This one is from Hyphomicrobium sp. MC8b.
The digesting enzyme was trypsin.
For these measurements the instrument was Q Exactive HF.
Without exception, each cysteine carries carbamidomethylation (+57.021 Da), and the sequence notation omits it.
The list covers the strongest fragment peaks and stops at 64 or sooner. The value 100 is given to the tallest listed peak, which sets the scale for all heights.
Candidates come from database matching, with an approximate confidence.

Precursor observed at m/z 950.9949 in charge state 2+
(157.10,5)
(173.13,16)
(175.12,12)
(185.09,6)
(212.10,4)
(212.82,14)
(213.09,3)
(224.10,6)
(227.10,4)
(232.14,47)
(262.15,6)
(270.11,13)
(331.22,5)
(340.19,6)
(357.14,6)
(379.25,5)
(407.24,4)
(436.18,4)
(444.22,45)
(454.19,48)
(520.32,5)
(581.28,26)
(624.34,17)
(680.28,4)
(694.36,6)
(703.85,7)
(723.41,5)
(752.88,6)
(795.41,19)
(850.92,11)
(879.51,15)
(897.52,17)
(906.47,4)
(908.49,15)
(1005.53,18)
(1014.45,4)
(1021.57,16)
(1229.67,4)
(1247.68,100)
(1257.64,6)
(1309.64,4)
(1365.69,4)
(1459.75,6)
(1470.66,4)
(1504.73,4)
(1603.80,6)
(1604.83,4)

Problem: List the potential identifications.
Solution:
1. SLPSGPDPELLTLHPDGR 99%

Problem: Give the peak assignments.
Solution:
m/z 175.12: y1
m/z 232.14: y2
m/z 444.22: y4
m/z 581.28: y5
m/z 694.36: y6
m/z 795.41: y7
m/z 908.49: y8
m/z 1021.57: y9
m/z 1247.68: y11
m/z 624.34: y11(2+)
m/z 1459.75: y13
m/z 1603.80: y15
m/z 850.92: y16(2+)
m/z 1229.67: y11-H2O
m/z 173.13: a2
m/z 157.10: int PS-CO
m/z 185.09: int PS
m/z 213.09: int PD
m/z 227.10: int PE
m/z 270.11: int GPD
m/z 340.19: int PEL
m/z 357.14: int SGPD
m/z 454.19: int PSGPD

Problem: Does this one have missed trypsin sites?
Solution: None were missed.

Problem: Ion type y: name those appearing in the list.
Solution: y1, y2, y4, y5, y6, y7, y8, y9, y11, y13, y15 and y16.